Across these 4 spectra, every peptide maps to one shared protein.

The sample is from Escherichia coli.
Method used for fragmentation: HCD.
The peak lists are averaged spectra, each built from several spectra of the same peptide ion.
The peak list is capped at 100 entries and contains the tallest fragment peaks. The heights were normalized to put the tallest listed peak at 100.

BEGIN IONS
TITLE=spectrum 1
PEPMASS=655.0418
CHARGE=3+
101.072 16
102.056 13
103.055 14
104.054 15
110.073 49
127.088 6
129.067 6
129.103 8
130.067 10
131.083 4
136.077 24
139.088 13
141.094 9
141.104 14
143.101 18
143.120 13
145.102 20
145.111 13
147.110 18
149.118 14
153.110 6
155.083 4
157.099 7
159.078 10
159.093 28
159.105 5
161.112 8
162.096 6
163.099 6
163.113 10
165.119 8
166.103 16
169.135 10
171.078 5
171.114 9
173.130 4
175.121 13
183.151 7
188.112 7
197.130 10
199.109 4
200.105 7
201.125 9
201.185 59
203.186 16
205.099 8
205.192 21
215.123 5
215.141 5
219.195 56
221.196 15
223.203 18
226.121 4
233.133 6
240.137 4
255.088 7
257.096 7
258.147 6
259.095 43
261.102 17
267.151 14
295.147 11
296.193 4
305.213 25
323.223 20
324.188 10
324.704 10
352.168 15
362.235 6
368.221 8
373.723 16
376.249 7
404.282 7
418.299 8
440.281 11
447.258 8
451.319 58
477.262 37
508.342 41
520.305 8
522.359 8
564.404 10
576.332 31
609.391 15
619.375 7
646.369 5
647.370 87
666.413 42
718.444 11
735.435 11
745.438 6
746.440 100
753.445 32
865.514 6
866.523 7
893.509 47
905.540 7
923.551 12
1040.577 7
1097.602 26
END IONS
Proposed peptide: [+304.2054]-GDVAVFFGLSGTGK[+304.2054]
Est. probability: 0.99
Next best: none
Labelled peaks: 240.137 [internal GLS-H2O], 258.147 [internal GLS], 296.193 [y3-H2O²⁺], 305.213 [tag ion], 324.704 [y4-H2O²⁺], 352.168 [internal FFG], 362.235 [b1], 368.221 [y5-H2O²⁺], 451.319 [y1], 477.262 [b2], 508.342 [y2], 576.332 [b3], 609.391 [y3], 619.375 [a4], 647.370 [b4], 666.413 [y4], 718.444 [a5], 735.435 [y5-H2O], 746.440 [b5], 753.445 [y5], 865.514 [a6], 866.523 [y6], 893.509 [b6], 905.540 [y7-H2O], 923.551 [y7], 1040.577 [b7], 1097.602 [b8]

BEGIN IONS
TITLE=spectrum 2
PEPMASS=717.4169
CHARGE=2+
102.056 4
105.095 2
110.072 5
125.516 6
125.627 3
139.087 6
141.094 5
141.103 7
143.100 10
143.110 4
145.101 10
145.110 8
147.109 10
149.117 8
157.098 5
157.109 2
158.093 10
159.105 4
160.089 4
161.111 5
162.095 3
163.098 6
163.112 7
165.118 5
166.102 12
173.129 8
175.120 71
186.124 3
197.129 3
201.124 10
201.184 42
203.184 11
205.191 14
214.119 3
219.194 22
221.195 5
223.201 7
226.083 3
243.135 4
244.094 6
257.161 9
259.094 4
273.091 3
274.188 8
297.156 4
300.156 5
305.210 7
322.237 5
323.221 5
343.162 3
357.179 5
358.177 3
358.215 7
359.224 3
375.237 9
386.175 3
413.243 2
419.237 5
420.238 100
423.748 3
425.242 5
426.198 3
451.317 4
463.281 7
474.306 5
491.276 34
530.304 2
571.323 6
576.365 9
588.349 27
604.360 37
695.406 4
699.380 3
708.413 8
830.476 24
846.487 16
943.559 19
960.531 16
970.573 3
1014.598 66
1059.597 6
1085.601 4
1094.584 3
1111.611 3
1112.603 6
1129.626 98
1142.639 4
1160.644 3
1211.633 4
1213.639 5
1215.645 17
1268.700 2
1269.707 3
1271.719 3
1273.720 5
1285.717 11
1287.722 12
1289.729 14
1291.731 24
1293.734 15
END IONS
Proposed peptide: [+304.2054]-DALLENVTVR
Est. probability: 0.99
Next best: none
Labelled peaks: 102.056 [imm(E)], 157.109 [y1-H2O], 158.093 [y1-NH3], 173.129 [internal VT-CO], 175.120 [y1], 186.124 [internal NV-CO], 201.124 [internal VT], 214.119 [internal NV], 226.083 [internal EN-H2O], 243.135 [internal LE], 244.094 [internal EN], 257.161 [y2-NH3], 274.188 [y2], 305.210 [tag ion], 343.162 [internal ENV], 357.179 [internal LEN], 358.177 [internal LEN isotope], 358.215 [y3-NH3], 359.224 [y3-NH3 isotope], 375.237 [y3], 420.238 [b1], 463.281 [a2], 474.306 [y4], 491.276 [b2], 571.323 [y5-NH3], 576.365 [a3], 588.349 [y5], 604.360 [b3], 699.380 [y6-H2O], 708.413 [p-H2O²⁺], 830.476 [y7], 846.487 [b5], 943.559 [y8], 960.531 [b6], 1014.598 [y9], 1059.597 [b7], 1142.639 [b8-H2O], 1160.644 [b8]

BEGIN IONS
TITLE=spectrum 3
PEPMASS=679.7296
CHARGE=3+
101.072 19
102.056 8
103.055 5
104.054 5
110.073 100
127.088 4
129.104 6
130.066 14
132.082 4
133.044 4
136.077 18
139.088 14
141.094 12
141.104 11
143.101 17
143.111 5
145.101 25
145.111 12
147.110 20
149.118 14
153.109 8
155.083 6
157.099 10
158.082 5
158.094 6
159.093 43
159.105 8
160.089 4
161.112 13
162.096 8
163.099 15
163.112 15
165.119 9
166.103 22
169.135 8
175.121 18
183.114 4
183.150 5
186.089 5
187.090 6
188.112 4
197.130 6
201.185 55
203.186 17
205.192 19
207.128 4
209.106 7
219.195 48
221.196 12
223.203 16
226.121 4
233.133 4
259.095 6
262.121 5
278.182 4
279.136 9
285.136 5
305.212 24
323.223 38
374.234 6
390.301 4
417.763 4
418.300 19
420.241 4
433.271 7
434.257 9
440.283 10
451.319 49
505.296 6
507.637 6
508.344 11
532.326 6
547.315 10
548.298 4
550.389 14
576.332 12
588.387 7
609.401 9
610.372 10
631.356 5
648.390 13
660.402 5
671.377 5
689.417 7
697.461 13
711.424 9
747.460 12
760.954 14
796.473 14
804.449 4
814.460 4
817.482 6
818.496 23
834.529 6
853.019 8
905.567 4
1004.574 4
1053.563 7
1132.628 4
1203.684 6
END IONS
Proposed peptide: [+304.2054]-ITEVAWQAHFVK[+304.2054]
Est. probability: 0.99
Next best: none
Labelled peaks: 101.072 [imm(Q)], 102.056 [imm(E)], 110.073 [imm(H)], 159.093 [imm(W)], 305.212 [tag ion], 390.301 [a1], 417.763 [y4²⁺], 418.300 [b1], 451.319 [y1], 550.389 [y2], 648.390 [b3], 697.461 [y3], 747.460 [b4], 817.482 [y4-NH3], 818.496 [b5], 834.529 [y4], 905.567 [y5], 1004.574 [b6], 1132.628 [b7], 1203.684 [b8]

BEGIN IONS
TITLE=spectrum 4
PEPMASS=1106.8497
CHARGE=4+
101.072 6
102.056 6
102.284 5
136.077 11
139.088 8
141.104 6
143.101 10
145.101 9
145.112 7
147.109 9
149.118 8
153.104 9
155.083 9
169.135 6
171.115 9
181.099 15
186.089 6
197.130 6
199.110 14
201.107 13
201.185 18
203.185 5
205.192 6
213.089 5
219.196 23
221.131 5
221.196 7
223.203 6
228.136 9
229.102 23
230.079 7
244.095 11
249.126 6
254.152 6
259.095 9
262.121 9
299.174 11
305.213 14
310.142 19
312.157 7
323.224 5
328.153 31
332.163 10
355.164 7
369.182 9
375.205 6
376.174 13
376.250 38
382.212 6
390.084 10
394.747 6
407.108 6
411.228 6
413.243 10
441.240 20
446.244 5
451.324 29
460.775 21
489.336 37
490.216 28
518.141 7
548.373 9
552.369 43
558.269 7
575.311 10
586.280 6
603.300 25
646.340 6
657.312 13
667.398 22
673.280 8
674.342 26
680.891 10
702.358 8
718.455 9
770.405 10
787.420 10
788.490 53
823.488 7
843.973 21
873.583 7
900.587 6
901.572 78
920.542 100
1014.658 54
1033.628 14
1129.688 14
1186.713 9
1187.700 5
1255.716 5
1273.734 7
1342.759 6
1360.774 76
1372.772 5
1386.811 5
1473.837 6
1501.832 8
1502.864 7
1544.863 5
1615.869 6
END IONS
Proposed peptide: [+304.2054]-AIIDAILN[+0.9840]GSLDNAETFTLPMFNLAIPTELPGVDTK[+304.2054]
Est. probability: 0.99
Next best: none
Labelled peaks: 102.056 [imm(E)], 155.083 [internal PG], 171.115 [internal PT-CO], 181.099 [internal PT-H2O], 186.089 [internal NA], 199.110 [internal PT], 201.107 [internal PM-CO], 221.131 [internal TF-CO], 228.136 [internal NL], 229.102 [internal PM], 230.079 [internal DN], 249.126 [internal TF], 254.152 [internal PGV], 262.121 [internal FN], 299.174 [internal NLA], 305.213 [tag ion], 310.142 [internal PTE-H2O], 328.153 [internal PTE], 369.182 [internal PGVD], 375.205 [internal FNL], 376.174 [internal PMF], 376.250 [b1], 413.243 [internal IIDA], 441.240 [internal IPTE], 446.244 [internal FNLA], 451.324 [y1], 460.775 [y6²⁺], 489.336 [b2], 490.216 [internal PMFN], 552.369 [y2], 603.300 [internal PMFNL], 667.398 [y3], 674.342 [internal PMFNLA], 680.891 [y10²⁺], 788.490 [b5], 823.488 [y5], 873.583 [a6], 901.572 [b6], 920.542 [y6], 1014.658 [b7], 1033.628 [y7], 1129.688 [b8], 1186.713 [b9], 1187.700 [b9 isotope], 1255.716 [b10-H2O], 1273.734 [b10], 1342.759 [y10-H2O], 1360.774 [y10], 1386.811 [b11], 1473.837 [y11], 1501.832 [b12]

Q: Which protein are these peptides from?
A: Phosphoenolpyruvate carboxykinase (ATP) (pckA, P22259).

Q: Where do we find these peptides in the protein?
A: ITEVAWQAHFVK (138-149), GDVAVFFGLSGTGK (241-254), DALLENVTVR (307-316), AIIDAILNGSLDNAETFTLPMFNLAIPTELPGVDTK (457-492).

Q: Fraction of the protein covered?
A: A total of 72 of 540 residues (13%).